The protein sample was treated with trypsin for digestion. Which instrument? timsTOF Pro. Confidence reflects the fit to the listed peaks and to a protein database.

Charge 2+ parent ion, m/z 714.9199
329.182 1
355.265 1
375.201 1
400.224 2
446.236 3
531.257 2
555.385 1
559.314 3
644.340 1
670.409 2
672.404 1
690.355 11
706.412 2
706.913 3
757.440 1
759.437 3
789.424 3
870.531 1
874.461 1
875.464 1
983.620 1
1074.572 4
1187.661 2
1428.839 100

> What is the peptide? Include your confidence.
KLISLDSLLANNK, very high

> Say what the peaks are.
355.265 (b3) | 375.201 (y3) | 446.236 (y4) | 555.385 (b5) | 559.314 (y5) | 670.409 (b6) | 672.404 (y6) | 706.412 (precursor-NH3 2+) | 706.913 (precursor-NH3 2+ 13C) | 757.440 (b7) | 759.437 (y7) | 870.531 (b8) | 874.461 (y8) | 875.464 (y8 13C) | 983.620 (b9) | 1074.572 (y10) | 1187.661 (y11) | 1428.839 (precursor)